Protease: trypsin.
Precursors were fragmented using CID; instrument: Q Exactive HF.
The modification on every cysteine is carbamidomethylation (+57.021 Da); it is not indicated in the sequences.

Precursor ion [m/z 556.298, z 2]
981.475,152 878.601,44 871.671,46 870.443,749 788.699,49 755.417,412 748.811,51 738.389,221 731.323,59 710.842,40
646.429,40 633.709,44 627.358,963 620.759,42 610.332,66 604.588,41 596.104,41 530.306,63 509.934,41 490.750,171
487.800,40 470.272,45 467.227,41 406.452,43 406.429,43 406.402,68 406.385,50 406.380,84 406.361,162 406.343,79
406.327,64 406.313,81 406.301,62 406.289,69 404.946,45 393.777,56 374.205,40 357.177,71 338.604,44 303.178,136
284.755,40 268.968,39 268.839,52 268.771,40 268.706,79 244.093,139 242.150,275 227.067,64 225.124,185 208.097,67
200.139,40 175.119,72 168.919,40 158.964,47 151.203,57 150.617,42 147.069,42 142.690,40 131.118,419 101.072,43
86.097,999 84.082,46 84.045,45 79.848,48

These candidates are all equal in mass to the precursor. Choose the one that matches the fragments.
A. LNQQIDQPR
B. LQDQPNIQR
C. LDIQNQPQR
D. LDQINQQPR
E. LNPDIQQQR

Best fit: B
b and y ions matched to peaks: 1 for A, 8 for B, 2 for C, 3 for D and 2 for E.

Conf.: 99%
Ion assignments: 175.119 (y1) | 303.178 (y2) | 530.306 (y4) | 627.358 (y5) | 755.417 (y6) | 870.443 (y7) | 242.150 (b2) | 357.177 (b3) | 610.332 (y5-NH3) | 738.389 (y6-NH3) | 981.475 (y8-NH3) | 490.750 (y8-H2O^2+) | 225.124 (b2-NH3) | 467.227 (b4-H2O) | 244.093 (internal QD) | 84.045 (Imm-Q-NH3) | 86.097 (Imm-L/I) | 101.072 (Imm-Q)